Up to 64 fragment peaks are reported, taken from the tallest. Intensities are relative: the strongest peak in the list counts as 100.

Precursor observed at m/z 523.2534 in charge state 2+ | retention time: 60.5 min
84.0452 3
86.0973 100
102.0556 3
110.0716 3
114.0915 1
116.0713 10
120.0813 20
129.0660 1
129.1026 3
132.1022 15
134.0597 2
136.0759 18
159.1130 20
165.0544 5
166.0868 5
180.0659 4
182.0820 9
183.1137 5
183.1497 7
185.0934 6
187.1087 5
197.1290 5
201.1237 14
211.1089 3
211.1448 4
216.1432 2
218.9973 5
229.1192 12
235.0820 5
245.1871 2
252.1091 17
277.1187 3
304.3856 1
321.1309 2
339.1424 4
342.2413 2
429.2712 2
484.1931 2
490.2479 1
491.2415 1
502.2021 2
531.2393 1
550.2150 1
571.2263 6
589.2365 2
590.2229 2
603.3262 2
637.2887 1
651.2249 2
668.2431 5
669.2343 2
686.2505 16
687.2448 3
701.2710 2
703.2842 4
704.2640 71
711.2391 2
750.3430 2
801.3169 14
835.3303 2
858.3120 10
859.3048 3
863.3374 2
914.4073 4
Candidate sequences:
#1 NHSYSDPLL: 0.99
Mods: none
Intensity explained: 61%
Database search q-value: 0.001
Source protein: Transcriptional enhancer factor TEF-1 (TEAD1, P28347)
Stretches of unproven order: N1-H2
Peak assignments: 86.0973 = immonium L/I, 110.0716 = immonium H, 114.0915 = y1-H2O+, 132.1022 = y1+, 136.0759 = immonium Y, 183.1497 = int. PL-CO, 211.1448 = int. PL, 235.0820 = b2-NH3+, 245.1871 = y2+, 252.1091 = b2+, 321.1309 = b3-H2O+, 339.1424 = b3+, 342.2413 = y3+, 484.1931 = b4-H2O+, 502.2021 = b4+, 571.2263 = b5-H2O+, 589.2365 = b5+, 686.2505 = b6-H2O+, 687.2448 = b6-NH3+, 704.2640 = b6+, 801.3169 = b7+, 914.4073 = b8+

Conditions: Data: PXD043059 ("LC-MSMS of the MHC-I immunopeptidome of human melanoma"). Source organism: Homo sapiens. Sample details: extract: MHC class I immunoprecipitated peptides. No protease was added before measurement. The instrument in this experiment was orbitrap.